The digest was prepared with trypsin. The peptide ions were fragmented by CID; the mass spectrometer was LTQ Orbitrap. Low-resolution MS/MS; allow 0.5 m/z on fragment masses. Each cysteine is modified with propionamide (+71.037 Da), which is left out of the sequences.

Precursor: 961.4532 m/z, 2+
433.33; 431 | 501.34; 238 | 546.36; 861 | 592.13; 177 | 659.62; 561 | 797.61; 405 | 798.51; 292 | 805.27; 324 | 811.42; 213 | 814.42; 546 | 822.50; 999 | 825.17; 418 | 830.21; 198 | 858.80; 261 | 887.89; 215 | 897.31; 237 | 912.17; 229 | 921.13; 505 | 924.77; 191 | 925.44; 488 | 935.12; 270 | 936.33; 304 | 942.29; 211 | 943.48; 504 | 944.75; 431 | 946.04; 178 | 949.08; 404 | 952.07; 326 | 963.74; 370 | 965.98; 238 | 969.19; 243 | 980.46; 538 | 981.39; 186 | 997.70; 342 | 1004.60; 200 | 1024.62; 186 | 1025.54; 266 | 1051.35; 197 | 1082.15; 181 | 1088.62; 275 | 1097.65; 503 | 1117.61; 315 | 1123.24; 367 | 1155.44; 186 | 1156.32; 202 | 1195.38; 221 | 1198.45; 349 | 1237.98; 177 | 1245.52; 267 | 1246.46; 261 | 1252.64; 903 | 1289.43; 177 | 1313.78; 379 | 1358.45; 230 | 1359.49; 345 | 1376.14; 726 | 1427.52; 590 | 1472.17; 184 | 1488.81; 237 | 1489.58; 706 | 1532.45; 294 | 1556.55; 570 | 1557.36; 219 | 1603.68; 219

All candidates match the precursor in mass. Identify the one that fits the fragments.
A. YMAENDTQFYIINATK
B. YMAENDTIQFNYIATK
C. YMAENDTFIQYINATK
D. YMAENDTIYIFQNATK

The peptide is YMAENDTQFYIINATK (A). Matched b and y ions per candidate: 15 for A, 8 for B, 12 for C and 10 for D.

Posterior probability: 0.99
Annotated peaks:
433.33,y4+
546.36,y5+
592.13,b5-NH3+
659.62,y6+
814.42,y14++
822.50,y7+
825.17,b7+
952.07,precursor-H2O++
1097.65,y9+
1198.45,y10+
1245.52,b10-H2O+
1313.78,y11+
1358.45,b11-H2O+
1427.52,y12+
1489.58,b12+
1556.55,y13+
1557.36,y13+ isotope
1603.68,b13+